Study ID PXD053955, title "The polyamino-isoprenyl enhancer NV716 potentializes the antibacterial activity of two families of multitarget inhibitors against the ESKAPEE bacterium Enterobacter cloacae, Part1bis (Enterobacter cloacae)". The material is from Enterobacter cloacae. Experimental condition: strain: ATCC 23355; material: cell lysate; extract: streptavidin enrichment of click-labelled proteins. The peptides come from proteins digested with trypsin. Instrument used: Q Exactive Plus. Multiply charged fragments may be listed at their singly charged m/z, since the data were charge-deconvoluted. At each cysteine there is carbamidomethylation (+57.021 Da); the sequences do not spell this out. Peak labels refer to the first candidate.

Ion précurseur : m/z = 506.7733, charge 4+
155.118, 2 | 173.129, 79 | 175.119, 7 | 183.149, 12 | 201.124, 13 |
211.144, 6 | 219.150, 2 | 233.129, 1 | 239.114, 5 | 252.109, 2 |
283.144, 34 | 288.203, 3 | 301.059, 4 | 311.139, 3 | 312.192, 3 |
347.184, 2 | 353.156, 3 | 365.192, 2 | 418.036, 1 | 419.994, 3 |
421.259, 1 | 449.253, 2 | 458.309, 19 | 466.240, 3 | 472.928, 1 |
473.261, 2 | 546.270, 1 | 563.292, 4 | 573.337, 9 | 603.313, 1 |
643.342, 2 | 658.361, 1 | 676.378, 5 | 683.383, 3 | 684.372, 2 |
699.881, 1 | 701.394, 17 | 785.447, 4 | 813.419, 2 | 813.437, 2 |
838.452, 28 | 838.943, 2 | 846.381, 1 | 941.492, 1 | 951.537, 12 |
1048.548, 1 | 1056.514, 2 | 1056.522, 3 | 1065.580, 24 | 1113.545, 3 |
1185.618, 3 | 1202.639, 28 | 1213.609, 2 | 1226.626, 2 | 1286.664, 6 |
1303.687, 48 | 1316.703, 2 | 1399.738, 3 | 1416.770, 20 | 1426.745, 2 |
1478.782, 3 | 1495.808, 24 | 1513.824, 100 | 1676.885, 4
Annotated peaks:
- 175.119: y1
- 288.203: y2
- 458.309: y4
- 573.337: y5
- 701.394: y6
- 838.452: y7
- 951.537: y8
- 1065.580: y9
- 1202.639: y10
- 1303.687: y11
- 1416.770: y12
- 472.928: y12^3+
- 1513.824: y13
- 1676.885: y14
- 838.943: y14^2+
- 201.124: b2
- 683.383: y6-H2O
- 684.372: y6-NH3
- 1048.548: y9-NH3
- 1185.618: y10-NH3
- 1286.664: y11-NH3
- 643.342: y11-H2O^2+
- 1399.738: y12-NH3
- 699.881: y12-H2O^2+
- 1495.808: y13-H2O
- 941.492: b8-H2O
- 1056.514: b9-NH3
- 173.129: a2
- 183.149: int PL-CO
- 211.144: int PL
- 239.114: int TH
- 252.109: int HN
- 283.144: int FY-CO
- 311.139: int FY
- 312.192: int PLT
- 353.156: int THN
- 365.192: int HNL
- 449.253: int PLTH
- 466.240: int LTHN
- 563.292: int PLTHN
- 676.378: int PLTHNL
- 473.261: y12^3+ iso1
Proposed sequence: TVFYPLTHNLHQDGILR
Posterior probability: 99%
Modifications: none | Theoretical neutral mass: 2023.0639 Da | Precursor mass error: +0.1 ppm | Explained intensity: 92% | Backbone bonds with an ion: 14 of 16 | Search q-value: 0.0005 | Species: Enterobacter cloacae | Precursor neutral mass: 2023.064 Da | Order taken from the database: T1-V2, G14-I15